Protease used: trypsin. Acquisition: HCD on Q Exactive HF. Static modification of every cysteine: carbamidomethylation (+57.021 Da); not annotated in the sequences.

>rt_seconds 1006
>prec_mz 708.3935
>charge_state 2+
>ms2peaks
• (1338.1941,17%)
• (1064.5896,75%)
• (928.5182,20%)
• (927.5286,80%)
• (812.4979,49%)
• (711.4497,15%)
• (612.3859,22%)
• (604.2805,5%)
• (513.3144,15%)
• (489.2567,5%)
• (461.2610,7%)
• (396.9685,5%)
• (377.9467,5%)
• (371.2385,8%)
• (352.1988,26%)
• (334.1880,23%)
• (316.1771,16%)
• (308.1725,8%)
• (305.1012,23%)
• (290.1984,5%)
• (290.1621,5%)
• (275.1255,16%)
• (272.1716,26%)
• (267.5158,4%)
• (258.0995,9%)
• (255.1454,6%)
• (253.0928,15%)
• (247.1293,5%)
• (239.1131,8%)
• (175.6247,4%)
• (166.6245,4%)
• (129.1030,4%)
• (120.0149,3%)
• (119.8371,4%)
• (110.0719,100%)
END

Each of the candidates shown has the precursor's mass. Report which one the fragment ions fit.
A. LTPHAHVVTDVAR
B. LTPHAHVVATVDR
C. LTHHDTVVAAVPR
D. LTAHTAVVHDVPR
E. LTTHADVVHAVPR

Candidate C.

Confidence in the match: 0.99
Peak assignments: {"272.17": "y2+", "371.24": "y3+", "513.31": "y5+", "612.39": "y6+", "711.45": "y7+", "812.50": "y8+", "927.53": "y9+", "1064.59": "y10+", "352.20": "b3+", "489.26": "b4+", "604.28": "b5+", "255.15": "y2-NH3+", "334.19": "b3-H2O+", "461.26": "a4+", "239.11": "int. TH", "247.13": "int. HH-CO", "253.09": "int. HD", "275.13": "int. HH", "110.07": "imm(H)"}